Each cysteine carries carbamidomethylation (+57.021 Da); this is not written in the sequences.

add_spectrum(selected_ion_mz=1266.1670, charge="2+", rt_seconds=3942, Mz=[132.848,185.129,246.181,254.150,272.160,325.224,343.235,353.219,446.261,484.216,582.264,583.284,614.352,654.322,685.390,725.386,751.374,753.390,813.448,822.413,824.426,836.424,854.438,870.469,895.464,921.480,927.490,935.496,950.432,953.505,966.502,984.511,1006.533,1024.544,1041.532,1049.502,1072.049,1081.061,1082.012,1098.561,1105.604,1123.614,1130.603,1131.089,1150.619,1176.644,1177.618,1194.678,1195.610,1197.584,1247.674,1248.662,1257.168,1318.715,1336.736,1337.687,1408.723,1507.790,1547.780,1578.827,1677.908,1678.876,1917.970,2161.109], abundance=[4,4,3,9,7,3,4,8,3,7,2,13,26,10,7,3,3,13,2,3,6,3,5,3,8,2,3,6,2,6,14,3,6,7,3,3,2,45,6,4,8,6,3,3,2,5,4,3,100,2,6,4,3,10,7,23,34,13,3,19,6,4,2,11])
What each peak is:
mz,ion
185.129,b2
246.181,y2
254.150,b3-H2O
272.160,b3
353.219,b4-H2O
446.261,y4
614.352,y6
685.390,y7
813.448,y9
836.424,b11-H2O
854.438,b11
870.469,y10
927.490,y11
935.496,b12-H2O
953.505,b12
966.502,y12-H2O
984.511,y12
1006.533,b13-H2O
1024.544,b13
1041.532,y13
1072.049,y28-H2O++
1081.061,y28++
1098.561,y14
1105.604,b14-H2O
1123.614,b14
1176.644,b15-H2O
1195.610,y15
1247.674,b16-H2O
1257.168,p-H2O++
1318.715,b17-H2O
1336.736,b17
1337.687,y17
1408.723,y18
1507.790,y19
1578.827,y20
1677.908,y21
1917.970,b26
2161.109,y28
Hits:
- LASVPSGGGGAVAVAAAPGGGGGGAAPAAEVK [99%]
Molecular formula: C108H179N33O37
Precursor mass error: +2.2 ppm
Share of listed intensity explained: 78%
Cleavages seen: 19 of 31
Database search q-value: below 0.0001
Order not fixed by the main ion series: L1-A2, P5-A11, G24-A25, P27-A28, A29-E30, V31-K32

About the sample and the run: Sample conditions: material: tempeh; extract: SDS lysate, S-Trap tryptic peptides. Digestion protease: trypsin. Spectra from Orbitrap Exploris 480, fragmentation method HCD.